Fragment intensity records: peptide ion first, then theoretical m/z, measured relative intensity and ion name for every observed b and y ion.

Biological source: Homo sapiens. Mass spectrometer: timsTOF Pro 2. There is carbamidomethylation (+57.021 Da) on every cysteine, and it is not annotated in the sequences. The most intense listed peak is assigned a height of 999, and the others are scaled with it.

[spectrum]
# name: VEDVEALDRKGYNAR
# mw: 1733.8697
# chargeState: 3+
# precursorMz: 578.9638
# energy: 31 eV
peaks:
(229.118 296) <b2>; (344.145 419) <b3>; (432.744 408) <y7(2+)>; (523.262 187) <y4>; (546.799 235) <y9(2+)>
(580.284 350) <y5>; (582.318 356) <y10(2+)>; (646.839 522) <y11(2+)>; (696.373 307) <y12(2+)>; (708.379 201) <y6>
(745.368 281) <b13(2+)>; (753.887 999) <y13(2+)>; (756.377 37) <b7>; (818.408 307) <y14(2+)>; (1027.505 132) <b9>
(1155.600 98) <b10>

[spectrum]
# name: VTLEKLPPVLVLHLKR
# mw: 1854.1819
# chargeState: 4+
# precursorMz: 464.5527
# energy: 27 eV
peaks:
(391.245 976) <b7(2+)>; (416.298 775) <y3>; (439.800 999) <y7(2+)>; (553.357 395) <y4>; (586.387 465) <y10(2+)>
(642.929 333) <y11(2+)>; (666.441 364) <y5>; (765.509 178) <y6>; (878.535 542) <b8>; (878.564 178) <y15(2+)>
(1074.715 457) <y9>

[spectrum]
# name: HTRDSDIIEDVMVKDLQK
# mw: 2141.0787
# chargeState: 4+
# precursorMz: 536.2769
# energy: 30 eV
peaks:
(299.141 336) <b5(2+)>; (356.654 386) <b6(2+)>; (469.738 114) <b8(2+)>; (534.259 340) <b9(2+)>; (591.773 999) <b10(2+)>
(641.307 450) <b11(2+)>; (712.301 404) <b6>; (730.446 227) <y6>; (825.385 318) <b7>; (960.555 418) <y8>
(1067.512 41) <b9>

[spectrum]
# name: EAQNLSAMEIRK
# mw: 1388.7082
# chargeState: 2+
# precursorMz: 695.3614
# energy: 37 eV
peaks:
(303.214 103) <y2>; (416.298 135) <y3>; (443.188 266) <b4>; (545.341 415) <y4>; (556.273 313) <b5>
(643.305 126) <b6>; (676.381 341) <y5>; (747.418 322) <y6>; (834.450 999) <y7>; (845.382 42) <b8>
(947.534 187) <y8>; (974.425 215) <b9>; (1061.577 439) <y9>; (1189.636 182) <y10>

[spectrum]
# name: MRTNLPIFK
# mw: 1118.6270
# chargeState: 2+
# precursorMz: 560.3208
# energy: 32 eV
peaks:
(294.181 300) <y2>; (503.239 607) <b4>; (504.318 875) <y4>; (616.324 999) <b5>; (617.402 229) <y5>
(826.460 496) <b7>; (973.529 183) <b8>

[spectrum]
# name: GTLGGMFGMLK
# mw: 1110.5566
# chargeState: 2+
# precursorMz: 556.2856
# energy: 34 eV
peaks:
(260.197 201) <y2>; (329.182 281) <b4>; (391.237 207) <y3>; (448.259 28) <y4>; (595.327 387) <y5>
(726.368 291) <y6>; (783.389 480) <y7>; (840.411 999) <y8>; (953.495 195) <y9>

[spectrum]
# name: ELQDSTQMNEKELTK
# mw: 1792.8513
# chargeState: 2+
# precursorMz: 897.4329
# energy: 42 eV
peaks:
(361.245 999) <y3>; (371.193 555) <b3>; (486.219 925) <b4>; (490.287 826) <y4>; (802.358 950) <b7>
(861.468 469) <y7>; (933.398 493) <b8>; (1221.614 136) <y10>

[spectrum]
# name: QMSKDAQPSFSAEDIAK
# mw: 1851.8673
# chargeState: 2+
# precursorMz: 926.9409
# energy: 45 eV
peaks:
(446.261 736) <y4>; (575.304 547) <y5>; (590.260 799) <b5>; (646.341 589) <y6>; (661.297 715) <b6>
(733.373 999) <y7>; (789.356 988) <b7>; (880.441 736) <y8>; (967.473 389) <y9>; (1064.526 463) <y10>
(1120.509 673) <b10>; (1192.584 305) <y11>; (1263.622 210) <y12>; (1378.649 200) <y13>

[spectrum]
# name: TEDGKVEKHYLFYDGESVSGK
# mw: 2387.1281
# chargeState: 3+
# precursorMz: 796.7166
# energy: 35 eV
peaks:
(663.331 544) <y7>; (751.352 999) <y13(2+)>; (887.447 673) <b8>; (941.421 425) <y9>; (956.442 781) <b16(2+)>
(1079.526 752) <y19(2+)>; (1201.573 554) <y11>

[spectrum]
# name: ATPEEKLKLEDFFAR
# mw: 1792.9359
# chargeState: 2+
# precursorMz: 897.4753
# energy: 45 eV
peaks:
(393.224 503) <y3>; (528.230 583) <b5>; (540.293 999) <y4>; (655.320 416) <y5>; (656.325 551) <b6>
(769.409 352) <b7>; (784.362 368) <y6>; (897.446 368) <y7>; (897.504 983) <b8>; (1010.588 224) <b9>
(1025.542 527) <y8>; (1138.625 240) <y9>; (1139.631 743) <b10>; (1254.658 392) <b11>; (1266.720 176) <y10>
(1395.763 248) <y11>; (1524.806 344) <y12>; (1621.858 408) <y13>

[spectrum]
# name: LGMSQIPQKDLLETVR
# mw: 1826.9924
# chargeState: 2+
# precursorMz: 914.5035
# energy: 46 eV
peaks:
(302.153 837) <b3>; (375.235 999) <y3>; (389.185 407) <b4>; (504.278 987) <y4>; (517.244 871) <b5>
(617.362 837) <y5>; (630.328 929) <b6>; (730.446 604) <y6>; (845.473 116) <y7>; (855.439 929) <b8>
(973.568 825) <y8>; (983.534 720) <b9>; (1098.561 581) <b10>; (1101.626 743) <y9>; (1198.679 685) <y10>
(1211.645 895) <b11>; (1311.763 116) <y11>; (1453.772 244) <b13>

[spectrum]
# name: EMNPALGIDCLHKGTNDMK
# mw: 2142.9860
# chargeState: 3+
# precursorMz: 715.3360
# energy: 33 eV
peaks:
(375.133 248) <b3>; (522.269 354) <y9(2+)>; (602.284 472) <y10(2+)>; (656.307 254) <b6>; (659.798 577) <y11(2+)>
(665.292 261) <y6>; (716.340 937) <y12(2+)>; (744.850 887) <y13(2+)>; (793.387 267) <y7>; (801.392 707) <y14(2+)>
(836.911 534) <y15(2+)>; (885.437 999) <y16(2+)>; (930.446 292) <y8>; (933.927 534) <b17(2+)>; (942.459 608) <y17(2+)>
(1203.561 583) <y10>

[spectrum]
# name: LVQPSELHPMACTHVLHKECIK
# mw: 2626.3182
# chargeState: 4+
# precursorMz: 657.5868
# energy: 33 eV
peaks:
(213.160 932) <b2>; (420.228 613) <y3>; (677.365 999) <y5>; (814.424 293) <y6>; (987.497 493) <y16(2+)>